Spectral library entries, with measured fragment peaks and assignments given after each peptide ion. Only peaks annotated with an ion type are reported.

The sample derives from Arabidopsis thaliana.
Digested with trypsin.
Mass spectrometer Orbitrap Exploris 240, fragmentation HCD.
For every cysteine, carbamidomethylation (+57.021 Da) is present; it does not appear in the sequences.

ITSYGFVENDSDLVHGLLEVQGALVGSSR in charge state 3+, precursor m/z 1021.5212
[110.0714, 19] (Imm-H)
[120.0811, 100] (Imm-F)
[136.0761, 84] (Imm-Y)
[175.1200, 34] (y_1)
[187.1452, 31] (a_2)
[197.1298, 29] (b_2-18)
[215.1400, 27] (b_2)
[245.1295, 14] (y_2-17)
[284.1620, 32] (b_3-18)
[406.2063, 19] (y_4)
[504.2507, 15] (b_5-18)
[671.3754, 21] (y_7-18)
[746.4235, 17] (y_8)
[874.4850, 15] (y_9)
[969.0280, 15] (y_19^2+)
[973.5451, 23] (y_10)
[1083.5621, 23] (y_21^2+)
[1102.5996, 14] (y_11)
[1148.0840, 44] (y_22^2+)
[1197.6256, 50] (y_23^2+)
[1215.6506, 30] (y_12)
[1299.6587, 75] (y_25^2+)
[1385.7959, 30] (y_14)
[1415.7125, 15] (y_27-18^2+)
[1424.7297, 22] (y_27^2+)
[1522.8423, 28] (y_15)
Match confidence: 99%